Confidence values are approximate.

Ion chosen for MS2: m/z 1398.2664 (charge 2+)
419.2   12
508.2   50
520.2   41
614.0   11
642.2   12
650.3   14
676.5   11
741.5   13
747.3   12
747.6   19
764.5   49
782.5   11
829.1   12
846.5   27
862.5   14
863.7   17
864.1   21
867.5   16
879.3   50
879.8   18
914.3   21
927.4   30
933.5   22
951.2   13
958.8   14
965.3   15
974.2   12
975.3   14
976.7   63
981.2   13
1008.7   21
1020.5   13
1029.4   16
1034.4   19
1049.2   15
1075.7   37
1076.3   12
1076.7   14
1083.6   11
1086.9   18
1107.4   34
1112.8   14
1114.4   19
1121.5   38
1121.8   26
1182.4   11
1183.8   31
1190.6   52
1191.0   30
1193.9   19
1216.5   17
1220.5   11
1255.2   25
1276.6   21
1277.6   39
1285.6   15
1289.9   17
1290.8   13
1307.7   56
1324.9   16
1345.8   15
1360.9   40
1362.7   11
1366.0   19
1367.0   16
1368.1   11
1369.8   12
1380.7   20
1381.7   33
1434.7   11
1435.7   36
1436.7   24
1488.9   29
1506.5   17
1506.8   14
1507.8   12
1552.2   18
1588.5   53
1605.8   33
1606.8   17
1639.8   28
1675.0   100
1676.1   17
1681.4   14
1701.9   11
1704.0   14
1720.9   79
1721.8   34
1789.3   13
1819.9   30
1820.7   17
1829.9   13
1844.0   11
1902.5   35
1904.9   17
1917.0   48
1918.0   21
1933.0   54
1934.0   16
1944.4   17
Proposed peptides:
#1 (tmtpro)-NTPFDEIWQAVDVLVQQGK(tmtpro), probability 0.99
Precursor mass error: +1.1 ppm
Cleavages seen: 12 of 18
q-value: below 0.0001
Species: Streptomyces formicae
Observed mass: 2794.518 Da
Order not shown by the fragments: P3-D5, E6-I7, V15-Q17, G18-K19
Annotated peaks:
508.2 y2 +GK(tmtpro)
863.7 y5 +VQQ
976.7 y6 +L
1075.7 y7 +V
1190.6 y8 +D
1289.9 y9 +V
1360.9 y10 +A
1488.9 y11 +Q
1675.0 y12 +W
1917.0 y14 +EI
419.2 b1 +(tmtpro)-N
520.2 b2 +T
879.3 b5 +PFD
1121.5 b7 +EI
1307.7 b8 +W
1435.7 b9 +Q
1506.8 b10 +A
1605.8 b11 +V
1720.9 b12 +D
1819.9 b13 +V
1933.0 b14 +L
846.5 y5-NH3
862.5 b5-NH3
764.5 y4 or b4
1290.8 y9 isotope
1436.7 b9 isotope
1507.8 b10 isotope
1606.8 b11 isotope
1676.1 y12 isotope
1721.8 b12 isotope
1820.7 b13 isotope
1918.0 y14 isotope
1934.0 b14 isotope

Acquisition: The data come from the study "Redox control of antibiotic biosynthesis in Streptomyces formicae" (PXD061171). The origin of the sample is Streptomyces formicae. Conditions of this sample: material: whole-cell biomass; medium: SFM agar; time: 5 days growth. enzyme=trypsin. The instrument was Orbitrap Eclipse, and the fragmentation method was CID. MS2 resolution: low (0.5 m/z tolerance).